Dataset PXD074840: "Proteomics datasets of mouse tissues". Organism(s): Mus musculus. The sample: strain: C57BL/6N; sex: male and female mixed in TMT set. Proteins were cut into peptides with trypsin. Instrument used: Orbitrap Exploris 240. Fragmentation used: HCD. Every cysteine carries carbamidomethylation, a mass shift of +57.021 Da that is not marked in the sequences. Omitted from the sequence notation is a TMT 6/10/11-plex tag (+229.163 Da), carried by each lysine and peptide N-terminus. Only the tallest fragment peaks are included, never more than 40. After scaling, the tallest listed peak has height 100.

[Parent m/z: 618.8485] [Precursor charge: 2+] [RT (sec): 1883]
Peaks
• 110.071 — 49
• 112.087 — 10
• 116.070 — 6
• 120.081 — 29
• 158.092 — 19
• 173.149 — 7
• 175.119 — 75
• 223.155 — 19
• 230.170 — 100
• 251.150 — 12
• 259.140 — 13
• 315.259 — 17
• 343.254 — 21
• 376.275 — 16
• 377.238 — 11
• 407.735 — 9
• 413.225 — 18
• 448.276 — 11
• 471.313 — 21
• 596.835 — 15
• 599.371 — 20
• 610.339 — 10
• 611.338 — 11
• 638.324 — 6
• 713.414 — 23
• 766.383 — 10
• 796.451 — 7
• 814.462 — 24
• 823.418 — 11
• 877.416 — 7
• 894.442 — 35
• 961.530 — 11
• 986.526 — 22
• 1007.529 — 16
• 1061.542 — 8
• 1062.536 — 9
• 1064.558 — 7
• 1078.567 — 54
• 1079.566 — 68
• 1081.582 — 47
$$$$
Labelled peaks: {"112.09": "R-NH3 immonium", "120.08": "F immonium", "158.09": "y1-NH3", "175.12": "y1", "230.17": "tag ion", "259.14": "y2-NH3", "315.26": "a1", "343.25": "b1", "471.31": "b2", "599.37": "b3", "610.34": "p-NH3++", "638.32": "y5", "713.41": "b4", "766.38": "y6", "796.45": "b5-H2O", "814.46": "b5", "877.42": "y7-NH3", "894.44": "y7", "961.53": "b6"}
Best candidate: IQQNTFTR (0.99)
Mods: only the fixed ones
Mass error: -0.1 ppm
Share of listed intensity explained: 52%
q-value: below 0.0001